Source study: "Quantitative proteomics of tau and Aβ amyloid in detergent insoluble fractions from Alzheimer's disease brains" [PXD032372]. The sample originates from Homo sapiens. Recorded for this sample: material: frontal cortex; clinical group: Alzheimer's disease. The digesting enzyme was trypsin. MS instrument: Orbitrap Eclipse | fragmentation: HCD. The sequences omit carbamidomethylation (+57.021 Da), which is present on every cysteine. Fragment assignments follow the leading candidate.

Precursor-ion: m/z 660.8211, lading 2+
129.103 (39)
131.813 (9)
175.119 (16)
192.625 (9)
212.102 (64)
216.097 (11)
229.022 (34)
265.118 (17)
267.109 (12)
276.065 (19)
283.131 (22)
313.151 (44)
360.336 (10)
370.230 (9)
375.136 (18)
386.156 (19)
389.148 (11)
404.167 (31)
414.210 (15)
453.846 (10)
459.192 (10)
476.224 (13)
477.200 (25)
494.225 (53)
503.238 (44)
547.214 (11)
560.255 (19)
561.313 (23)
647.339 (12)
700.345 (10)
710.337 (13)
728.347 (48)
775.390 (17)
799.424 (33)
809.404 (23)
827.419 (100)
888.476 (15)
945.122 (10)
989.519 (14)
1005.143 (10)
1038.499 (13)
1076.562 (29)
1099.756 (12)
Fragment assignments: y2 +TY at 283.131 | y4 +PN at 494.225 | b2 +EH at 267.109 | b3 +H at 404.167 | b4 +V at 503.238 | b5 +G at 560.255 | b7 +PA at 728.347 | b8 +V at 827.419 | b8(2+) at 414.210 | b10 +PN at 1038.499 | y2-H2O at 265.118 | y4-NH3 at 477.200 | b3-H2O at 386.156 | b7-H2O at 710.337 | b8-H2O at 809.404 | a8 at 799.424 | int. PN at 212.102 | int. NT at 216.097 | int. PNT at 313.151
Assignment: EHHVGPAVPNTY, 0.99
PTMs: none | Error: +1.4 ppm | Matched intensity: 62% | Cleavages seen: 7 of 11 | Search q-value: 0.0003 | From protein: F-box only protein 41 (FBXO41, Q8TF61) | Location: 379-390 | Species: Homo sapiens | Order not fixed by the main ion series: E1-H2, P6-A7, P9-N10, T11-Y12